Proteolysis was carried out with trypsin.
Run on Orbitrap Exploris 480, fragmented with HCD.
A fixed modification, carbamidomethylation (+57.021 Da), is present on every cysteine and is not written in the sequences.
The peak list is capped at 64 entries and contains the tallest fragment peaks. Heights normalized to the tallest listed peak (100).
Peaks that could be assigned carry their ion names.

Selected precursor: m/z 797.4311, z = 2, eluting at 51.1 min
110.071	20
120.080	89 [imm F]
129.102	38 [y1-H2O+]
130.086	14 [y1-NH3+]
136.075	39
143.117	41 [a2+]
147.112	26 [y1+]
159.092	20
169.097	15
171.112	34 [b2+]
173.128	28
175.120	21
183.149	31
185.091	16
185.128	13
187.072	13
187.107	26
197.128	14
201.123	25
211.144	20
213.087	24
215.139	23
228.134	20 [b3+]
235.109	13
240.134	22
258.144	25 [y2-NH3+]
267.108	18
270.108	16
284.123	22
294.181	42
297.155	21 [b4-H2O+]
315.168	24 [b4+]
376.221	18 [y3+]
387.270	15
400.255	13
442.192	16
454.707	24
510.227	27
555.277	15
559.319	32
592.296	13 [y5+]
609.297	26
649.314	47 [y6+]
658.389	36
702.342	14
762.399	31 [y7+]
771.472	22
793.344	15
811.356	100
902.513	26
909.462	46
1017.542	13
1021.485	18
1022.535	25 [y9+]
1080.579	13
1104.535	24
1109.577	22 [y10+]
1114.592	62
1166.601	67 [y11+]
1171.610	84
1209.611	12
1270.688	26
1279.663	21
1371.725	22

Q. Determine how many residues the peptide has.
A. It has 16 residues.

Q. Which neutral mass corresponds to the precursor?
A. Result 1592.848 Da; calc: (m/z − 1.00728) × 2.

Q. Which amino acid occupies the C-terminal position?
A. Lysine, symbol K.

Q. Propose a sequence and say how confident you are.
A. GLGSIGSFLLGSETQK (0.98)

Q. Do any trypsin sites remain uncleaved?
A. No.

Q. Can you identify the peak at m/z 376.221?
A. m/z 376.221 = y3+; the last 3 residues (TQK), charge 1+.